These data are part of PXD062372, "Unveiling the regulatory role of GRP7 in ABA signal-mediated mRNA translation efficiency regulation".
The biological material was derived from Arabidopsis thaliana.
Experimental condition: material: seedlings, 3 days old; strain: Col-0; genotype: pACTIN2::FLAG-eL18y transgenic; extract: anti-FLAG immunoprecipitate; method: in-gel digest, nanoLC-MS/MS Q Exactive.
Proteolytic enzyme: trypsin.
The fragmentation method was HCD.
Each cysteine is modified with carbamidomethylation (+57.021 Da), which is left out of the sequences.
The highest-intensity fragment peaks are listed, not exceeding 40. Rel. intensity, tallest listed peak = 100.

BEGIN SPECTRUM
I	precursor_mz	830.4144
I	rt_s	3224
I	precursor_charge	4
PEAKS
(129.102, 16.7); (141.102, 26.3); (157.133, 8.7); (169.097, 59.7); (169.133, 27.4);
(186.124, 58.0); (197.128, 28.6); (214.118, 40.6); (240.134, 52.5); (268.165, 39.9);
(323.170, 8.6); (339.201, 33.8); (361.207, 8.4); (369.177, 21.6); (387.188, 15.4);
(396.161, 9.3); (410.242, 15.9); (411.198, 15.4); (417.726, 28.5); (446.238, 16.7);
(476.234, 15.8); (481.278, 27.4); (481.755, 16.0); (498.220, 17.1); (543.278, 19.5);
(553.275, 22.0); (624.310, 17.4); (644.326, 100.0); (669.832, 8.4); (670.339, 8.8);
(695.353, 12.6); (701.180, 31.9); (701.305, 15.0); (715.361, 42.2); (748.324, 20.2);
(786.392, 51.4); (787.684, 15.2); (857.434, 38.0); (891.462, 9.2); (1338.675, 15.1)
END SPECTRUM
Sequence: NVTDLIM(ox)NVGAGGGGGAPVAAAAPAAGGGAAAAPAAEEK
Reliability: low, 60%
Interpreted peaks: y1-H2O (129.102), a2 (186.124), b2 (214.118), int AAP (240.134), int APV (268.165), int APVA (339.201), int PAAE (369.177), y3-H2O (387.188), int PVAAA (410.242), int PAAGGG (411.198), y4 (476.234), int PVAAAA (481.278), int PAAEE (498.220), b5 (543.278), y6 (644.326), y16++ (669.832), y16++ isotope (670.339), y7 (715.361), y8 (786.392), y9 (857.434), y16 (1338.675)